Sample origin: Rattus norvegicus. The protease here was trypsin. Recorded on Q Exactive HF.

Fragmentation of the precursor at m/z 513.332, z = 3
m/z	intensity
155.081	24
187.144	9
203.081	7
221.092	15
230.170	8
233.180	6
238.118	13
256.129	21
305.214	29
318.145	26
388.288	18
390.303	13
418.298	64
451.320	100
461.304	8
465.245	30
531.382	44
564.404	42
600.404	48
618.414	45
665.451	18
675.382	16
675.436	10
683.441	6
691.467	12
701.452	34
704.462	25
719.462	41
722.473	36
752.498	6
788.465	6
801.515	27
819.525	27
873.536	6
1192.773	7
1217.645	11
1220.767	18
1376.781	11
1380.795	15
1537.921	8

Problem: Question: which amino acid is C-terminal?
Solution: The residue is lysine (K).

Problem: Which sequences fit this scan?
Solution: (tmtpro)-LISTPGTLK(tmtpro) (prob. 0.99)

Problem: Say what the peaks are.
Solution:
- 155.081: internal-PG
- 238.118: internal-TPG-18
- 256.129: internal-TPG
- 305.214: intact tag
- 390.303: a1
- 418.298: b1
- 451.320: y1
- 531.382: b2
- 564.404: y2
- 600.404: b3-18
- 618.414: b3
- 665.451: y3
- 691.467: a4
- 701.452: b4-18
- 704.462: y4-18
- 719.462: b4
- 722.473: y4
- 801.515: y5-18
- 819.525: y5
- 873.536: b6